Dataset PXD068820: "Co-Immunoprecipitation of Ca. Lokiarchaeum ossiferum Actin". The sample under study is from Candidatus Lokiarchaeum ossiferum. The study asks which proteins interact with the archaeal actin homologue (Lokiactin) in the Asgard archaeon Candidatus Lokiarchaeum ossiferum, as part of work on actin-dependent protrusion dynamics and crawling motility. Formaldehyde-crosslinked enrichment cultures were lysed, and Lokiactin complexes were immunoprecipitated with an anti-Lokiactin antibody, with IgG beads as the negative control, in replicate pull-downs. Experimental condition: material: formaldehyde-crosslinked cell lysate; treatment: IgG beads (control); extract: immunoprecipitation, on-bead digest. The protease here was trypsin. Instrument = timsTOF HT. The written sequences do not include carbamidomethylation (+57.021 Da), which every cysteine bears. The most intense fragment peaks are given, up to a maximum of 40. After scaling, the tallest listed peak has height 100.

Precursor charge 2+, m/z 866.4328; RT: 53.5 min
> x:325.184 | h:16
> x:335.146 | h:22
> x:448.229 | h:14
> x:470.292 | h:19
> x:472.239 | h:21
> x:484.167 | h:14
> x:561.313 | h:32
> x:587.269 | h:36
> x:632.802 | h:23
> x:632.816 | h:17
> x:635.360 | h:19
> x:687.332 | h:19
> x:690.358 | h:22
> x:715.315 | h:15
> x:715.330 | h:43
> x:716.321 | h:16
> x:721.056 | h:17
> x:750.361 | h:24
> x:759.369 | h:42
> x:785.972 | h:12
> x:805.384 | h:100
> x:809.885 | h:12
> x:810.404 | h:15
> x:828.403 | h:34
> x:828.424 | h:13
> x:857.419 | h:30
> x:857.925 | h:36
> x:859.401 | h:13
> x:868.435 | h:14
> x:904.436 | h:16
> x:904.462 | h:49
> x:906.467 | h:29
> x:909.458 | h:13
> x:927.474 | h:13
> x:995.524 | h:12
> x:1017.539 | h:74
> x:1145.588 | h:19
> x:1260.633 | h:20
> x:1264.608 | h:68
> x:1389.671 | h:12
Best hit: ITQEDGALVDEILCR (firm, 99%)
Modified residues: only the fixed ones
Calculated mass: 1730.8509 Da
Mass error: +0.1 ppm
Bonds covered: 12 of 14
Protein: CoB--CoM heterodisulfide reductase iron-sulfur subunit A (NEF87_004621, A0ABY6HYB2)
Residues: 398-412
What each peak is: 805.384: y6; 1017.539: y8; 904.462: y7; 715.330: b7; 759.369: y13^2; 857.925: p-NH3^2; 587.269: b5; 828.403: b8; 561.313: y4; 857.419: p-H2O^2; 750.361: y13-H2O^2; 690.358: y5; 335.146: y2; 472.239: b4; 1260.633: y11; 1145.588: y10; 687.332: a7; 325.184: b3-H2O; 810.404: b8-H2O; 448.229: y3; 927.474: b9; 909.458: b9-H2O; 809.885: y14^2; 1389.671: y12